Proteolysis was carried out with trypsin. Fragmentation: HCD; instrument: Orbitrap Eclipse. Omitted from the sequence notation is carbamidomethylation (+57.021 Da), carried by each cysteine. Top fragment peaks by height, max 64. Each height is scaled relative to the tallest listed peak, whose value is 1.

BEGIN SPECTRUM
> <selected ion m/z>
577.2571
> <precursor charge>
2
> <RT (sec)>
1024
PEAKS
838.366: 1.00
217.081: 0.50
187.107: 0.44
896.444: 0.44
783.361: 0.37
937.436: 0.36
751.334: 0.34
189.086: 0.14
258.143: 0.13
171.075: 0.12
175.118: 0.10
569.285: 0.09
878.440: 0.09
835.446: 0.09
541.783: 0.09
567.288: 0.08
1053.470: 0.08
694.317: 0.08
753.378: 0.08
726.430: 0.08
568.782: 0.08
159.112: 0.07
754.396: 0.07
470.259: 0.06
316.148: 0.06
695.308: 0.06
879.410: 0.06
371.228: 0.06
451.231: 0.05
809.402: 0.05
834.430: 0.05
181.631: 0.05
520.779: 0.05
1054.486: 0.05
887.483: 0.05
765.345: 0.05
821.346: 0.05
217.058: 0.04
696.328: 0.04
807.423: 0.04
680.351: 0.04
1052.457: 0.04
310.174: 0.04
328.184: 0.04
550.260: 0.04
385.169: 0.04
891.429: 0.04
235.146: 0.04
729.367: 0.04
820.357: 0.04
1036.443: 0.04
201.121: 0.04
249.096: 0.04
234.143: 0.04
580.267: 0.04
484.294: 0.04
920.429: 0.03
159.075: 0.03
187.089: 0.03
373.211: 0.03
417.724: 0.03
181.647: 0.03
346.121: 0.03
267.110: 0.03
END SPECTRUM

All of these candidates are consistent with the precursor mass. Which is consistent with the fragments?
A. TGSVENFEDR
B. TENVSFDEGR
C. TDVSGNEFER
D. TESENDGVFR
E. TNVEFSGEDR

TDVSGNEFER, candidate C. b and y ions matched: 3 for A, 2 for B, 10 for C, 2 for D and 2 for E.

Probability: 0.99
Peak assignments:
- 838.366: y7
- 217.081: b2
- 187.107: internal VS
- 937.436: y8
- 751.334: y6
- 189.086: a2
- 175.118: y1
- 694.317: y5
- 159.112: internal VS-CO
- 316.148: b3
- 451.231: y3
- 821.346: y7-NH3
- 1052.457: y9
- 385.169: b4-H2O
- 820.357: y7-H2O
- 580.267: y4